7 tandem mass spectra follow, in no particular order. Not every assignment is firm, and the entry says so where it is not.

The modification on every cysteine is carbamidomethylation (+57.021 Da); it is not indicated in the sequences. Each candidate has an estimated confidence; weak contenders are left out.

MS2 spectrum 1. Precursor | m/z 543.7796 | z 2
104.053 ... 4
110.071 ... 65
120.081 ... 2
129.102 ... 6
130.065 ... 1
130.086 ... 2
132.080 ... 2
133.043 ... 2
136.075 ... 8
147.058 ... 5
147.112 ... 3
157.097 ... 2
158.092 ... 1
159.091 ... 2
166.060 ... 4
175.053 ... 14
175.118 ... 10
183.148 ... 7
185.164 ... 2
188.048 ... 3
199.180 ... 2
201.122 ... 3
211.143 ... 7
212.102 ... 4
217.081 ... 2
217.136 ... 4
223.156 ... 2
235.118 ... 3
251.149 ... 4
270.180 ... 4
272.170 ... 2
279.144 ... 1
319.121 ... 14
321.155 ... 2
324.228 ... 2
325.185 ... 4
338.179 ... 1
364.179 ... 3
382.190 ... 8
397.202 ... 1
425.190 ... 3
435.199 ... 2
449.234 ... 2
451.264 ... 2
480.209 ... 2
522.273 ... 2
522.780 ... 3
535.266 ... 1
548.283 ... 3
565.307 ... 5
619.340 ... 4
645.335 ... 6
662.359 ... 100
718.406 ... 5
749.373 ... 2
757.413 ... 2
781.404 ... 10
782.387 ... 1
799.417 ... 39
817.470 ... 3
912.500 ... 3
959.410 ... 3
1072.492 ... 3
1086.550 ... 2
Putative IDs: {"(+43.01)-MIHPNLYR": "90%"}
Chemical formula: C48H75N15O12S; Matched intensity: 69%; Taxon: Homo sapiens
Assignments: M immonium 104.053 | H immonium 110.071 | Y immonium 136.075 | a1+ 147.058 | y1-NH3+ 158.092 | b1+ 175.053 | y1+ 175.118 | internal PN 212.102 | internal IH-CO 223.156 | internal HP 235.118 | internal IH 251.149 | y2-NH3+ 321.155 | internal PNL 325.185 | y2+ 338.179 | a3+ 397.202 | b3+ 425.190 | y3+ 451.264 | prec-NH3++ 535.266 | y4-NH3+ 548.283 | y4+ 565.307 | y5-NH3+ 645.335 | y5+ 662.359 | b6+ 749.373 | y6-NH3+ 782.387 | y6+ 799.417 | y7+ 912.500 | prec+ 1086.550

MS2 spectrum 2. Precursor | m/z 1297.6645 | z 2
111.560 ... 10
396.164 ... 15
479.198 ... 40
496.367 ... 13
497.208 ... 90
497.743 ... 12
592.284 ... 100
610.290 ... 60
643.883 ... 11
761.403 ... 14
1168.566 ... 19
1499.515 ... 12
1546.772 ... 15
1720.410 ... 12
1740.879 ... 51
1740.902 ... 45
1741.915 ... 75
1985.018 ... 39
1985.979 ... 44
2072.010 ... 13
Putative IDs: {"(+43.01)-QSHTLPFPPPPALPFYPASAYPR": "40%"}
Assignments: b3+ 396.164 | b4-H2O+ 479.198 | b4+ 497.208 | b5-H2O+ 592.284 | b5+ 610.290 | y10+ 1168.566 | y16+ 1740.902 | y16+ isotope 1741.915 | y18+ 1985.018 | b19-NH3+ 2072.010

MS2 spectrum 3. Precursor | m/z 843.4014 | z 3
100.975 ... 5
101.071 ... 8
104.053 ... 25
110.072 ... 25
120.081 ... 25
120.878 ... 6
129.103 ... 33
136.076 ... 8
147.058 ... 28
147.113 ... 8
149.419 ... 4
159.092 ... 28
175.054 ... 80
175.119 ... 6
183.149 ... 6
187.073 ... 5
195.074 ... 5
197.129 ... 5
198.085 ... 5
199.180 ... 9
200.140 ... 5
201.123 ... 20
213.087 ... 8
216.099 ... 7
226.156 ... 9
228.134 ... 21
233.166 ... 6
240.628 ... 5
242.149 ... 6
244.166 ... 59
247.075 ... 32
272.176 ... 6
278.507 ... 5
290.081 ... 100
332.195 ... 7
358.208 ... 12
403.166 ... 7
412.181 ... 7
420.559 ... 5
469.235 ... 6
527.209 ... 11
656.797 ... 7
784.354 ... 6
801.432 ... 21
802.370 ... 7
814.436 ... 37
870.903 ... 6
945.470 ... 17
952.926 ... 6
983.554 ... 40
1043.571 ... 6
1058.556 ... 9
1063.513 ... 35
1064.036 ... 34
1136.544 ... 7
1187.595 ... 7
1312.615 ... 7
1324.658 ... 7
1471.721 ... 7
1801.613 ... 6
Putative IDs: {"(+43.01)-MDLPDAQDKFHELMSQLQNPK": "90%"}
Chemical formula: C108H170N30O36S2; Matched intensity: 62%; Taxon: Homo sapiens
Assignments: Q immonium 101.071 | M immonium 104.053 | H immonium 110.072 | F immonium 120.081 | y1-H2O+ 129.103 | a1+ 147.058 | y1+ 147.113 | b1+ 175.054 | internal SQ-H2O 198.085 | internal PD 213.087 | internal SQ 216.099 | y2-H2O+ 226.156 | internal QL 242.149 | y2+ 244.166 | b2+ 290.081 | y3+ 358.208 | b3+ 403.166 | internal PDAQ 412.181 | y4-NH3+ 469.235 | internal PDAQD 527.209 | y7+ 814.436 | y8+ 945.470 | y9+ 1058.556 | y18++ 1063.513 | y10+ 1187.595 | y11+ 1324.658 | y12+ 1471.721

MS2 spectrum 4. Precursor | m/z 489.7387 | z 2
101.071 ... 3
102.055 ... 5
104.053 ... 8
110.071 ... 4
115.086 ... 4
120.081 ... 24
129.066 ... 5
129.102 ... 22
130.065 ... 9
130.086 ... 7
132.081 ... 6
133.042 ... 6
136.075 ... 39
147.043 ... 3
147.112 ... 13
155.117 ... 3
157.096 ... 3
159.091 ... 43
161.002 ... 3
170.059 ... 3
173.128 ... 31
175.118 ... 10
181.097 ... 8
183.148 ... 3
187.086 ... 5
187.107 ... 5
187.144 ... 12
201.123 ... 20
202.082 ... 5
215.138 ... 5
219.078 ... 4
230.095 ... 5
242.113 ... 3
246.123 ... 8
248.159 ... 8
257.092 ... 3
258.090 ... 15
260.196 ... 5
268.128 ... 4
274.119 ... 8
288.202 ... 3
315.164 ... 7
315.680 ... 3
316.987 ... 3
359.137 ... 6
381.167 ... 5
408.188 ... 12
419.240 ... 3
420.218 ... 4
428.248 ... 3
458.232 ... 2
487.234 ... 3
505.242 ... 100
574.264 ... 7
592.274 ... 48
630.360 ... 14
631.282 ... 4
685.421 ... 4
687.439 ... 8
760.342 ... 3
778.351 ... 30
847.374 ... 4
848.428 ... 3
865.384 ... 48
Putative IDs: {"ISWSPCTK": "99%"}
Chemical formula: C43H67N11O13S; Matched intensity: 64%; Taxon: Homo sapiens; Peptide ends: one end was not made by the enzyme
Assignments: y1-H2O+ 129.102 | y1-NH3+ 130.086 | C(cam) immonium 133.042 | y1+ 147.112 | W immonium 159.091 | a2+ 173.128 | b2+ 201.123 | internal PC-CO 230.095 | internal SW-CO 246.123 | y2+ 248.159 | internal PC 258.090 | internal SW 274.119 | internal PCT 359.137 | y6-NH3++ 381.167 | y3+ 408.188 | y4-H2O+ 487.234 | y4+ 505.242 | y5-H2O+ 574.264 | y5+ 592.274 | y6-H2O+ 760.342 | y6+ 778.351 | y7-H2O+ 847.374 | y7+ 865.384

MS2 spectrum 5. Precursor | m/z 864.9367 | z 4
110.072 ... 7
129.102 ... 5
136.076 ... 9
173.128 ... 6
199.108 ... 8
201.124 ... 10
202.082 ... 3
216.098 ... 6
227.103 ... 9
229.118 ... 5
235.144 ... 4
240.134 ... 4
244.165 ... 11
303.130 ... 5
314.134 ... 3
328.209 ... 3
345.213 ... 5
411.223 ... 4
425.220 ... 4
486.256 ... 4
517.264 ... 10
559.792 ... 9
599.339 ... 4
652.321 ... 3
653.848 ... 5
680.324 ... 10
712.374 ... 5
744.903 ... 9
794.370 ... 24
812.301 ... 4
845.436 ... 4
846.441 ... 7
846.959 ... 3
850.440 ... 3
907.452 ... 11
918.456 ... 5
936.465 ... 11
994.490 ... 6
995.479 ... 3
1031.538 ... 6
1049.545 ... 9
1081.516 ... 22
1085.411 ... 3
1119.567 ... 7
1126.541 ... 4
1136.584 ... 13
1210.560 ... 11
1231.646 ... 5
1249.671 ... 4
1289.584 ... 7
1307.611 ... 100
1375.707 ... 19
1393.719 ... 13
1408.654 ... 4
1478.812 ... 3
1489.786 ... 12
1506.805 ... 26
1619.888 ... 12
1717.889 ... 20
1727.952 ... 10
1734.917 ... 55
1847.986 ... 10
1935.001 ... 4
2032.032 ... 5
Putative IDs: {"(+43.01)-KRPSAEHSLSIGSLLDISNTPESSINYGDTPK": "85%"}
Chemical formula: C147H238N42O54; Matched intensity: 87%; Taxon: Homo sapiens
Assignments: H immonium 110.072 | y1-H2O+ 129.102 | Y immonium 136.076 | internal SL-CO 173.128 | internal TP 199.108 | internal SL 201.124 | internal SN 202.082 | internal NT 216.098 | internal PE 227.103 | internal LD 229.118 | y2+ 244.165 | internal SNT 303.130 | internal PES 314.134 | b2+ 328.209 | y3+ 345.213 | b7++ 425.220 | y5+ 517.264 | b10-H2O++ 559.792 | b12++ 653.848 | y6+ 680.324 | b6+ 712.374 | b14-H2O++ 744.903 | y7+ 794.370 | y8+ 907.452 | b8-H2O+ 918.456 | b8+ 936.465 | y9+ 994.490 | b9-H2O+ 1031.538 | b9+ 1049.545 | y10+ 1081.516 | b10+ 1136.584 | y11+ 1210.560 | b11-H2O+ 1231.646 | b11+ 1249.671 | y12+ 1307.611 | b13-H2O+ 1375.707 | b13+ 1393.719 | y13+ 1408.654 | a14+ 1478.812 | b14-NH3+ 1489.786 | b14+ 1506.805 | b15+ 1619.888 | b16-NH3+ 1717.889 | b16+ 1734.917 | b17+ 1847.986 | b19-NH3+ 2032.032

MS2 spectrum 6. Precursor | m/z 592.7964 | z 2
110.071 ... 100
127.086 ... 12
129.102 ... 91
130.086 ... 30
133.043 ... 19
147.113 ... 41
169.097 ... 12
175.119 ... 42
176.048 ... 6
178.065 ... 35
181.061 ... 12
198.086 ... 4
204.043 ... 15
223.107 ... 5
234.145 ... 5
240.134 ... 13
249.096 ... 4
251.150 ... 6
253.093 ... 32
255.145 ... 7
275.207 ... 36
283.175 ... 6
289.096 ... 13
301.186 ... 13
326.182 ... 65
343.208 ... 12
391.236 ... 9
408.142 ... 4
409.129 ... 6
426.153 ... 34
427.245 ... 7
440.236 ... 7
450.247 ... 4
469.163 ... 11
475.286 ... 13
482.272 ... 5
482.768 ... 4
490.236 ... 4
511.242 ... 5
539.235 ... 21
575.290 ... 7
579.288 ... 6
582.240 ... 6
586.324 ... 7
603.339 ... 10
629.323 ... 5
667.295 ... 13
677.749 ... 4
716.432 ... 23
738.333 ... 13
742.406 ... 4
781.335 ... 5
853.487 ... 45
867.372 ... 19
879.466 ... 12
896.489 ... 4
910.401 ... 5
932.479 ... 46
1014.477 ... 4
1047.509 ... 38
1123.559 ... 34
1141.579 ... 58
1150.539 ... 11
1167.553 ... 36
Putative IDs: {"(+43.01)-CQHLQAEKK": "55%", "CQHLQAEK(+43.01)K": "20%"}
Localization is not certain.
Assignments (top candidate): H immonium 110.071 | y1-H2O+ 129.102 | y1-NH3+ 130.086 | C(cam) immonium 133.043 | y1+ 147.113 | a1+ 176.048 | b1+ 204.043 | y2+ 275.207 | y7++ 427.245 | internal HLQA 450.247 | b3+ 469.163 | y4+ 475.286 | y8-H2O++ 482.272 | y8-NH3++ 482.768 | b4+ 582.240 | y5-NH3+ 586.324 | y5+ 603.339 | y6+ 716.432 | b6+ 781.335 | y7+ 853.487 | b7+ 910.401

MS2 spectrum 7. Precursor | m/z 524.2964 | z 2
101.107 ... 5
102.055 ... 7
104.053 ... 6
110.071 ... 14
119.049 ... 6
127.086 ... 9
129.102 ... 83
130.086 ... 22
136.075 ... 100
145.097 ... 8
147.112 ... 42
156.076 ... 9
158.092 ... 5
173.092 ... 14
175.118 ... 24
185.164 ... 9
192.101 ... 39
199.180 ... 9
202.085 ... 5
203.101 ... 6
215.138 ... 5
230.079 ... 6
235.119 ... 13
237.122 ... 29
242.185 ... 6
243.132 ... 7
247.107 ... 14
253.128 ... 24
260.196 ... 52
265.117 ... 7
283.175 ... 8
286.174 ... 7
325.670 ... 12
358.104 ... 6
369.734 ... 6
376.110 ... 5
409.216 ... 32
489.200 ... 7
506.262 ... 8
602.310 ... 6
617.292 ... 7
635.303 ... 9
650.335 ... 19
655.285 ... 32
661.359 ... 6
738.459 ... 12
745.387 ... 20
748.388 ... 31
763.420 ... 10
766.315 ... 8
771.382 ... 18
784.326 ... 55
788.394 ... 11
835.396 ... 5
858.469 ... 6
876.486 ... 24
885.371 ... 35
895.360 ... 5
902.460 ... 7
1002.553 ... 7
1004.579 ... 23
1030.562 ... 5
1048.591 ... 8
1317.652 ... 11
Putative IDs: {"(+43.01)-KKLEMDLK": "50%", "K(+43.01)KLEMDLK": "40%"}
Localization is not certain.
Taxon: Homo sapiens
Assignments (top candidate): K immonium 101.107 | E immonium 102.055 | M immonium 104.053 | y1-H2O+ 129.102 | y1-NH3+ 130.086 | y1+ 147.112 | y2-H2O+ 242.185 | y2+ 260.196 | b2-NH3+ 283.175 | internal LEMD 489.200 | y4+ 506.262 | y5-H2O+ 617.292 | y5+ 635.303 | y6+ 748.388 | b6+ 788.394 | y7-H2O+ 858.469 | y7+ 876.486

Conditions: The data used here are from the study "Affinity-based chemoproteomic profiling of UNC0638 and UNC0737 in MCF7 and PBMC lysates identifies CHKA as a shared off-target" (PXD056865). Species sampled: Homo sapiens. Digest: trypsin. Instrument: Q Exactive. Peaks come from MaxQuant's processed lists, in which most multiply charged fragments are given as 1+.